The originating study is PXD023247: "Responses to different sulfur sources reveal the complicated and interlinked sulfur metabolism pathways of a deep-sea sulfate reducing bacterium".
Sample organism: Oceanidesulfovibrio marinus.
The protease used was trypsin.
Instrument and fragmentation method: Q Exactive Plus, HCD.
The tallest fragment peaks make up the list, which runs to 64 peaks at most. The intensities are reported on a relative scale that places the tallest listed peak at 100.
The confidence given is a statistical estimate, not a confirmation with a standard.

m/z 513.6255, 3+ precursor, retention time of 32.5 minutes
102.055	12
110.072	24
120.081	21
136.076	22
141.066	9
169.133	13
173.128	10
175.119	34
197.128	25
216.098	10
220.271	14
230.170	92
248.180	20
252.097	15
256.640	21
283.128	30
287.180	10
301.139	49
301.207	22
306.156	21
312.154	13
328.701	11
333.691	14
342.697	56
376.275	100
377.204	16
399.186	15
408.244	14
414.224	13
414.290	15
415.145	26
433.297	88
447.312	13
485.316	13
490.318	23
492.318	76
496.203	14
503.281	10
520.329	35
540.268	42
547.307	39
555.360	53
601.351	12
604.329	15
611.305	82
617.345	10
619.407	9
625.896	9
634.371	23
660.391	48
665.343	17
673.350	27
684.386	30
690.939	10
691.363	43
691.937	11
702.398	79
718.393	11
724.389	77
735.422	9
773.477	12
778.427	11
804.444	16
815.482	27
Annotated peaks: 376.28 [y1], 433.30 [y2], 490.32 [y3], 287.18 [y4²⁺], 702.40 [y5], 815.48 [y6], 408.24 [y6²⁺], 377.20 [b1], 540.27 [b2], 611.31 [b3], 724.39 [b4], 684.39 [y5-H2O], 342.70 [y5-H2O²⁺], 547.31 [b3-CH4SO], 660.39 [b4-CH4SO], 773.48 [b5-CH4SO], 102.06 [immonium E], 136.08 [immonium Y], 230.17 [intact tag]
Candidate peptides:
* [+229.1629]-M[+15.9949]YAIIET[-18.0106]GGK[+229.1629], 80%
* [+229.1629]-M[+15.9949]YAIIE[-18.0106]TGGK[+229.1629], 10%
The peaks do not settle the modification site.
Taxon: Oceanidesulfovibrio marinus